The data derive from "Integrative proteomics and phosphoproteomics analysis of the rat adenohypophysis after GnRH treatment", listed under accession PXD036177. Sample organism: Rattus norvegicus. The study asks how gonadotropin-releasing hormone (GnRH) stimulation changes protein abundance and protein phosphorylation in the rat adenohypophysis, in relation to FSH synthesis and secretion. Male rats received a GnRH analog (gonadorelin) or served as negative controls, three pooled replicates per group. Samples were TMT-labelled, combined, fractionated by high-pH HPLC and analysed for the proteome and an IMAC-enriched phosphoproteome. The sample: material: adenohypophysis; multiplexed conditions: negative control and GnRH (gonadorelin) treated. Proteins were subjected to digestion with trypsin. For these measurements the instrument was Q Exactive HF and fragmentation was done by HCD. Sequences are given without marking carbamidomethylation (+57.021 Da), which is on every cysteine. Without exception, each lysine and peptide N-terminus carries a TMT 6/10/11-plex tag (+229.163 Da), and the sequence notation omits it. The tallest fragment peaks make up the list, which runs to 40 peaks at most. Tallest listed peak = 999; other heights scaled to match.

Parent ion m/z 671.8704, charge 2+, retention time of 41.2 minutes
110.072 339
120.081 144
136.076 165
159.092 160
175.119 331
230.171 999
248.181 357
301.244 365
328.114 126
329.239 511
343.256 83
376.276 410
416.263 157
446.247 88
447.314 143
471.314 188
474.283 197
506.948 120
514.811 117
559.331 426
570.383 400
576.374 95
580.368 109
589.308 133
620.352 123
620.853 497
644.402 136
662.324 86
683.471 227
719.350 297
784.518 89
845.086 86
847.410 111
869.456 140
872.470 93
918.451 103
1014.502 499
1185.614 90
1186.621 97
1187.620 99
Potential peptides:
1. VPAAADDIWR (strong, 90%)
Mods: only the fixed ones
Formula: C58[13C]4H96N15[15N]O17
Calculated mass: 1341.7244 Da
Explained intensity: 37%
Cleavages seen: 4 of 9
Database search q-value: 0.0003
From protein: Testis-specific Y-encoded-like protein 5 (Tspyl5, D3ZLU5)
Residues: 25-34
Species: Rattus norvegicus
Ions assigned: 175.12 (y1), 474.28 (y3), 589.31 (y4), 1014.50 (y9), 329.24 (b1), 869.46 (b7), 301.24 (a1), 159.09 (W immonium), 230.17 (intact tag)